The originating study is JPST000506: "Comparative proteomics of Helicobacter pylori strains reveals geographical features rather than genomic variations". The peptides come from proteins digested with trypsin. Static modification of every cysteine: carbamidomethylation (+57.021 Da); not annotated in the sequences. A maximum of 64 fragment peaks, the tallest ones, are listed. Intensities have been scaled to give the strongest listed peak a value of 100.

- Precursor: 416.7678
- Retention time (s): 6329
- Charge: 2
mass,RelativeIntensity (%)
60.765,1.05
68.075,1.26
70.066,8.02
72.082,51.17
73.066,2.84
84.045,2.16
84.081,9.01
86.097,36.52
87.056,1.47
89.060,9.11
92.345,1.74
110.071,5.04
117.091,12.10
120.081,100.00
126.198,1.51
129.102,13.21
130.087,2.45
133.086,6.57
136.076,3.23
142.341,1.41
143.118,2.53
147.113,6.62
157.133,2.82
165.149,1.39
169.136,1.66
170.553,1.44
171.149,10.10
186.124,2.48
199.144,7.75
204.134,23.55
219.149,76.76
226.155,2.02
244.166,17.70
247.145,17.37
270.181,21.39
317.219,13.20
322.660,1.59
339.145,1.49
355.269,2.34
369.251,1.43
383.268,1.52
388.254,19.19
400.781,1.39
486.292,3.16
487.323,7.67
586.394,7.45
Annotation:
y1 +K: 147.113
y2 +G: 204.134
y3 +I: 317.219
y4 +A: 388.254
y5 +V: 487.323
y5^2+: 244.166
y6 +V: 586.394
b2 +FV: 247.145
y1-H2O: 129.102
y1-NH3: 130.087
y2-H2O: 186.124
a2: 219.149
int VV-CO: 171.149
int VV: 199.144
int VVA: 270.181
int VVVA: 369.251
int VVAI: 383.268
Imm-V: 72.082
Imm-K-NH3: 84.081
Imm-L/I: 86.097
Imm-F: 120.081
Plausible peptides:
- FVVVAIGK (confident, 99%)
Elemental formula: C41H69N9O9
Calculated mass: 831.5218 Da
Matched intensity: 85%
Cleavages seen: 6 of 7
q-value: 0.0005
Order taken from the database: F1-V2